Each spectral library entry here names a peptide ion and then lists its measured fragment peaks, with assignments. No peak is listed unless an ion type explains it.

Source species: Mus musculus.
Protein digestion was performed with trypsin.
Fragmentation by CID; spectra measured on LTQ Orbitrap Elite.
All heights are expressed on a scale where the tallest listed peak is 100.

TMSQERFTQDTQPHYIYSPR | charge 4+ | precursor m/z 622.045
pico 205.101 intens. 7 <a2+>
pico 233.096 intens. 6 <b2+>
pico 491.228 intens. 2 <b8++>
pico 516.767 intens. 4 <y8++>
pico 555.261 intens. 2 <b9++>
pico 580.797 intens. 2 <y9++>
pico 612.767 intens. 2 <b10++>
pico 631.321 intens. 4 <y10++>
pico 635.351 intens. 2 <y5+>
pico 680.001 intens. 5 <y16+++>
pico 688.836 intens. 5 <y11++>
pico 689.337 intens. 5 <y11++ M+1>
pico 722.687 intens. 5 <y17+++>
pico 744.357 intens. 2 <y12-NH3++>
pico 751.698 intens. 100 <y18+++>
pico 795.373 intens. 3 <y19+++>
pico 798.411 intens. 2 <y6+>
pico 803.391 intens. 2 <y13++>
pico 803.894 intens. 2 <y13++ M+1>
Match confidence: firm